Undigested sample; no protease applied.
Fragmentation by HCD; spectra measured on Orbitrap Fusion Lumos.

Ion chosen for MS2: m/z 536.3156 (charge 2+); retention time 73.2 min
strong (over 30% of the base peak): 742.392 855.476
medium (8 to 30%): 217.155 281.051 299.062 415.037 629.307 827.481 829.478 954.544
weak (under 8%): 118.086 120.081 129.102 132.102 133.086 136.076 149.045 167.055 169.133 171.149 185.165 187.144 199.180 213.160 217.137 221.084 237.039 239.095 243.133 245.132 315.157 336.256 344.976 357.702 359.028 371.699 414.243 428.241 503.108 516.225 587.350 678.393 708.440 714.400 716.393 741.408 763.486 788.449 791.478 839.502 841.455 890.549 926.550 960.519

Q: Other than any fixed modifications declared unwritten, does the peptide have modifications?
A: Yes (oxidation on M1).

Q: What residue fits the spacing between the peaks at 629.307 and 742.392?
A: It works out to 113.085, which fits leucine or isoleucine (L/I) (residue mass 113.084).

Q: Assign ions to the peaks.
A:
118.09: y_1+ +V
217.16: y_2+ +V
516.23: b_4+
629.31: b_5+ +I
315.16: b_5++
742.39: b_6+ +L
371.70: b_6++
855.48: b_7+ +I
428.24: b_7++
954.54: b_8+ +V
678.39: b_6-CH4SO+
791.48: b_7-CH4SO+
890.55: b_8-CH4SO+
714.40: a_6+
827.48: a_7+
926.55: a_8+
185.17: int IV-CO
213.16: int IV
708.44: int PRDILI

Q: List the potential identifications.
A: M(ox)PRDILIVV, 0.99

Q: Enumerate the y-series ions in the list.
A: y1 and y2.

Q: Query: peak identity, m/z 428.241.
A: m/z 428.241 is b_7++: the first 7 residues (MPRDILI), charge 2+.